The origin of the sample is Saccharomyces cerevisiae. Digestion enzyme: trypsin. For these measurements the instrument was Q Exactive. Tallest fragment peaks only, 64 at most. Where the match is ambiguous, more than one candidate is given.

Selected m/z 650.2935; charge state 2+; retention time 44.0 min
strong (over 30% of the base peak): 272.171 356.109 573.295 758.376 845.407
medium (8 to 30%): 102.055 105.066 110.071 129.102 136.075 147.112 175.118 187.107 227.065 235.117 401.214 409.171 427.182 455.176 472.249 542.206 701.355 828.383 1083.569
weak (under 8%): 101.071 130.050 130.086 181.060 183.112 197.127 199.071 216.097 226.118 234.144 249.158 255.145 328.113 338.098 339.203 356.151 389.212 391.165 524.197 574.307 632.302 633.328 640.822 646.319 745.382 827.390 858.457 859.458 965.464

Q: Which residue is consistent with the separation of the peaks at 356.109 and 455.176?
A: Measured gap 99.067 versus residue mass 99.068: a match to valine (V).

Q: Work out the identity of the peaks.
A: 175.118 is y(1) +R, 272.171 is y(2) +P, 401.214 is y(3) +E, 472.249 is y(4) +A, 573.295 is y(5) +T, 701.355 is y(6) +Q, 758.376 is y(7) +G, 845.407 is y(8) +S, 227.065 is b(2) +(pyro)-QD, 356.109 is b(3) +E, 455.176 is b(4) +V, 542.206 is b(5) +S, 255.145 is y(2)-NH3, 827.390 is y(8)-H2O, 828.383 is y(8)-NH3, 338.098 is b(3)-H2O, 524.197 is b(5)-H2O, 199.071 is a(2), 328.113 is a(3), 427.182 is a(4), 187.107 is VS internal, 101.071 is imm. Q, 102.055 is imm. E

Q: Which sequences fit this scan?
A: (pyro)-QDEVSGQTAEPR (secure, 99%)
Apparently also in the isolation window: SQPQIIQDNQK, 2+, precursor 649.84. Ions: 147.112 is y(1), 216.097 is b(2), 389.212 is y(3), 632.302 is y(5), 745.382 is y(6), 1083.569 is y(9)